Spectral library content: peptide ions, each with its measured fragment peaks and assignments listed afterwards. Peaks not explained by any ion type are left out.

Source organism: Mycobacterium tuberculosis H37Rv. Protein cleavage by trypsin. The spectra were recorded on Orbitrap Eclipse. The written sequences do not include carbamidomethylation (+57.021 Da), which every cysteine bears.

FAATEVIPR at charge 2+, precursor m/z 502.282
120.081	100 "F immonium"
175.119	37 "y1"
185.165	44 "internal VI-28"
191.118	66 "a2"
201.123	17 "internal EV-28"
213.160	28 "internal VI"
219.113	52 "b2"
229.119	12 "internal EV"
255.146	15 "y2-17"
272.172	30 "y2"
385.257	23 "y3"
484.326	51 "y4"
613.369	39 "y5"
714.416	66 "y6"
767.437	10 "y7-18"
785.453	100 "y7"
856.490	33 "y8"
Est. probability: 99%

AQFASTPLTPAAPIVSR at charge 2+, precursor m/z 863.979
120.081	26 "F immonium"
175.118	31 "y1"
183.077	12 "b2-17"
200.103	40 "b2"
347.171	18 "b3"
571.355	13 "y5"
810.483	47 "y8"
911.535	12 "y9"
1121.667	100 "y11"
1222.714	12 "y12"
1309.749	21 "y13"
Est. probability: 99%

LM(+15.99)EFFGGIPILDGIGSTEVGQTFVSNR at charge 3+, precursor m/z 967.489
120.080	6 "F immonium"
175.119	15 "y1"
183.149	18 "internal IP-28"
211.144	11 "internal IP"
261.127	9 "b2"
286.141	6 "internal LDG"
289.162	8 "y2"
324.229	11 "internal IPI"
376.195	48 "y3"
390.170	15 "b3"
424.154	10 "internal M(+15.99)EF"
439.256	27 "internal PILD"
475.264	21 "y4"
496.279	17 "internal PILDG"
509.245	7 "a4"
537.242	12 "b4"
605.303	7 "y5-17"
609.365	11 "internal PILDGI"
622.331	27 "y5"
723.380	32 "y6"
770.353	7 "a7"
798.353	16 "b7"
847.437	21 "b8-64"
851.439	17 "y7"
893.427	12 "b8-18"
908.461	100 "y8"
911.437	55 "b8"
990.512	6 "y9-17"
1007.527	55 "y9"
1121.572	14 "b10"
1136.575	26 "y10"
1237.623	17 "y11"
1324.657	18 "y12"
1363.659	7 "y13-18"
1381.672	48 "y13"
1406.708	7 "b13"
1407.701	8 "b13 isotope"
Est. probability: 99%

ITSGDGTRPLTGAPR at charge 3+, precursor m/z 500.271
175.118	6 "y1"
187.144	19 "a2"
197.128	3 "b2-18"
215.139	9 "b2"
255.145	8 "y2-17"
347.205	3 "y7-18^2"
400.230	2 "y4"
483.266	7 "y5-18"
513.296	45 "y10^2"
570.809	6 "y11^2"
599.321	17 "y12^2"
633.829	4 "y13-18^2"
642.837	100 "y13^2"
684.357	7 "y14-18^2"
693.361	68 "y14^2"
711.416	17 "y7"
Est. probability: 99%

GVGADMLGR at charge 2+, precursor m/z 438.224
129.102	80 "a2"
157.097	11 "b2"
158.092	10 "y1-17"
175.119	38 "y1"
214.119	15 "b3"
232.140	10 "y2"
429.220	16 "precursor-18^2"
476.267	20 "y4"
591.292	30 "y5"
662.337	14 "y6"
719.354	100 "y7"
Est. probability: 99%